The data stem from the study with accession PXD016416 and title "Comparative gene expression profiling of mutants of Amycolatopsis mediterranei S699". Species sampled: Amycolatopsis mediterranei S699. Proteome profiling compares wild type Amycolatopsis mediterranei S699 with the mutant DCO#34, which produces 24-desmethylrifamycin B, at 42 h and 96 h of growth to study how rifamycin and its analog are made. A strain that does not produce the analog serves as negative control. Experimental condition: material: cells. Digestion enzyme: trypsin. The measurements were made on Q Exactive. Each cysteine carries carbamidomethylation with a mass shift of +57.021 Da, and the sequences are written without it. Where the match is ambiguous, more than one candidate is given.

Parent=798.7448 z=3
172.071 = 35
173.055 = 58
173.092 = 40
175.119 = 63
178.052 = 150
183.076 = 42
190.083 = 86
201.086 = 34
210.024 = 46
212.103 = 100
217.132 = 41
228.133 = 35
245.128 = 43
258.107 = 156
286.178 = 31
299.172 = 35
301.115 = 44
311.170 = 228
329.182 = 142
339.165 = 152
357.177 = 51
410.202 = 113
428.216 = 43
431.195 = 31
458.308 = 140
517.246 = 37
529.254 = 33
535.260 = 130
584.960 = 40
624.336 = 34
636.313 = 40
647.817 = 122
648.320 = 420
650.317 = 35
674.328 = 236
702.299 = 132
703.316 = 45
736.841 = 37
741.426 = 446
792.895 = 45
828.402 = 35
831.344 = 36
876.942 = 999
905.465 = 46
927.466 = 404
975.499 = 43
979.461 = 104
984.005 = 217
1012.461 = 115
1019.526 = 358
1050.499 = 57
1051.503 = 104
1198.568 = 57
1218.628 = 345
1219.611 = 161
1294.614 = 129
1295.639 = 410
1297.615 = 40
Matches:
  EAGVALTPAGATHPHGADPADAVIR (almost certain)
Modifications: none
Calculated mass: 2393.2088 Da
Intensity explained: 55%
Protein: Aminotransferase (RAM_12395, A0A9R0NUL8)
Stretches of unproven order: E1-A2, P8-A9, G10-H13, P14-D18, P19-D21, A22-I24
Fragment ions:
172.071 = 35 <?>
173.055 = 58 <?>
173.092 = 40 <a2>
175.119 = 63 <y1>
178.052 = 150 <?>
183.076 = 42 <b2-18>
190.083 = 86 <?>
201.086 = 34 <b2>
210.024 = 46 <?>
212.103 = 100 <?>
217.132 = 41 <?>
228.133 = 35 <internal-AGV>
245.128 = 43 <?>
258.107 = 156 <b3>
286.178 = 31 <internal-ALT>
299.172 = 35 <internal-AGVA>
301.115 = 44 <?>
311.170 = 228 <?>
329.182 = 142 <a4>
339.165 = 152 <b4-18>
357.177 = 51 <b4>
410.202 = 113 <b5-18>
428.216 = 43 <b5>
431.195 = 31 <?>
458.308 = 140 <y4>
517.246 = 37 <?>
529.254 = 33 <?>
535.260 = 130 <internal-PAGATH>
584.960 = 40 <?>
624.336 = 34 <b7-18>
636.313 = 40 <?>
647.817 = 122 <?>
648.320 = 420 <?>
650.317 = 35 <?>
674.328 = 236 <?>
702.299 = 132 <?>
703.316 = 45 <?>
736.841 = 37 <?>
741.426 = 446 <y7>
792.895 = 45 <y16^2>
828.402 = 35 <?>
831.344 = 36 <?>
876.942 = 999 <y18^2>
905.465 = 46 <?>
927.466 = 404 <y19^2>
975.499 = 43 <y20-17^2>
979.461 = 104 <?>
984.005 = 217 <y20^2>
1012.461 = 115 <?>
1019.526 = 358 <y21^2>
1050.499 = 57 <?>
1051.503 = 104 <?>
1198.568 = 57 <?>
1218.628 = 345 <y12>
1219.611 = 161 <?>
1294.614 = 129 <?>
1295.639 = 410 <?>
1297.615 = 40 <?>